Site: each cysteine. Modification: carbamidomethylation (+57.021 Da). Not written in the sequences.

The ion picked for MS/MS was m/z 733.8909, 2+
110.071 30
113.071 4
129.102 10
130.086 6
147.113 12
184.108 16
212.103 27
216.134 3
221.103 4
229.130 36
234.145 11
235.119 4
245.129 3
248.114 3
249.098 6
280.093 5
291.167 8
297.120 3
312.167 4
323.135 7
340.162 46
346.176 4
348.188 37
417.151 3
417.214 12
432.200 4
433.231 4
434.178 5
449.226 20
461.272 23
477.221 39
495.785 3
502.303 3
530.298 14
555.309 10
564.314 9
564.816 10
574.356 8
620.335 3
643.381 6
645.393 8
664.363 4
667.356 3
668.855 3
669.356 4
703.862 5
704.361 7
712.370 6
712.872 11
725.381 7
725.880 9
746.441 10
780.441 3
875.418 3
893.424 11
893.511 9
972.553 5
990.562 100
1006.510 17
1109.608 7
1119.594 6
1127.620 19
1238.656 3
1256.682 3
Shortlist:
1. [+26.0157]-NAQHPFTAIIGGSK [good]
Modifications: an acetaldehyde adduct on the N-terminus
Monoisotopic mass: 1465.7678 Da
Share of listed intensity explained: 82%
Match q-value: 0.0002
Protein: Phosphoglycerate kinase (pgk, A0A2D3L615)
Position in protein: 204-217
Protein's organism: Prevotella intermedia
Order not fixed by the main ion series: N1-A2
Annotation:
147.113 → y1 +K
234.145 → y2 +S
291.167 → y3 +G
348.188 → y4 +G
461.272 → y5 +I
574.356 → y6 +I
645.393 → y7 +A
746.441 → y8 +T
893.511 → y9 +F
990.562 → y10 +P
495.785 → y10 2+
1127.620 → y11 +H
564.314 → y11 2+
212.103 → b2 +[+26.0157]-NA
340.162 → b3 +Q
477.221 → b4 +H
893.424 → b8
1006.510 → b9 +I
1119.594 → b10 +I
129.102 → y1-H2O
130.086 → y1-NH3
216.134 → y2-H2O
972.553 → y10-H2O
1109.608 → y11-H2O
555.309 → y11-H2O 2+
1238.656 → y12-NH3
323.135 → b3-NH3
875.418 → b8-H2O
113.071 → a1
184.108 → a2
312.167 → a3
449.226 → a4
725.381 → parent-NH3 2+
235.119 → int HP
245.129 → int PF
346.176 → int PFT
417.214 → int PFTA
530.298 → int PFTAI
643.381 → int PFTAII
110.071 → Imm-H
564.816 → y11 2+ isotope
725.880 → parent-NH3 2+ isotope

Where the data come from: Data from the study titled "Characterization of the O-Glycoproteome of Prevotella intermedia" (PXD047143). Taxonomy: Prevotella intermedia ATCC 25611 = DSM 20706. Recorded for this sample: strain: ATCC 25611. Proteins were proteolysed with trypsin. The instrument used was Orbitrap Fusion Lumos.